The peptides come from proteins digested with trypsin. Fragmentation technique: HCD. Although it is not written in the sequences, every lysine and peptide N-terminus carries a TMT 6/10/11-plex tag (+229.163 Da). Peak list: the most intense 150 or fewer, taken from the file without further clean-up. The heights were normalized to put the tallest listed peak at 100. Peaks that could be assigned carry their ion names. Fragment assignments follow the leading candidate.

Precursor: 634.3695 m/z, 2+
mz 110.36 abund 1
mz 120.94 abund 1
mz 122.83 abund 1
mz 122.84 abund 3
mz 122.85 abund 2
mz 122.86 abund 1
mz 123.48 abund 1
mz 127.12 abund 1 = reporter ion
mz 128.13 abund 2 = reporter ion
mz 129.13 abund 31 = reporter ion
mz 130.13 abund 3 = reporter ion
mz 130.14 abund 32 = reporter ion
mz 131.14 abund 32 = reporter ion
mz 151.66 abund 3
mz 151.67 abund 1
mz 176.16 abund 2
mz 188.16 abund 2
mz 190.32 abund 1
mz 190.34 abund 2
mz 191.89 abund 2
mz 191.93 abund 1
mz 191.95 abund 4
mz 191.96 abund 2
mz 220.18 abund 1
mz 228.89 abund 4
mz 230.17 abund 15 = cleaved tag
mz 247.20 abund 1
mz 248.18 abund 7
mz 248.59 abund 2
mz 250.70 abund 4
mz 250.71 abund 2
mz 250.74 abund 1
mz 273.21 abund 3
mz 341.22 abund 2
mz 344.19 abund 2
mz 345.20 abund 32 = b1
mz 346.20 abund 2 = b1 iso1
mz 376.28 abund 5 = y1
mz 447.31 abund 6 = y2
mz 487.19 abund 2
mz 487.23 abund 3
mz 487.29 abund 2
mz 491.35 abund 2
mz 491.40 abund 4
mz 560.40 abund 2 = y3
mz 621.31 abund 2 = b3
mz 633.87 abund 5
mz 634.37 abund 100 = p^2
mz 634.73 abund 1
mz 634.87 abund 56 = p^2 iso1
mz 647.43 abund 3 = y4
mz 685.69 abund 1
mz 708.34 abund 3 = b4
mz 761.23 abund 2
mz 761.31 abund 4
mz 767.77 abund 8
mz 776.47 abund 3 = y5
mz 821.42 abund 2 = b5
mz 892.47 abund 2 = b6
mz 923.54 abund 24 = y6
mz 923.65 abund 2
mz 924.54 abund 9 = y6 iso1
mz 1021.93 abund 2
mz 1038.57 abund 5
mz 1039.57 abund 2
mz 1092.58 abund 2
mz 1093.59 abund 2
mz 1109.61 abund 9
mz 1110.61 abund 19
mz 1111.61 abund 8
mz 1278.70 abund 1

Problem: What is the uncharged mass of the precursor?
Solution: 1266.724 Da = 2 × (m/z − 1.00728).

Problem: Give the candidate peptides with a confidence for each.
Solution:
  N(deam)FESLAK - 99%

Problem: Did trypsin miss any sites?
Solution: None.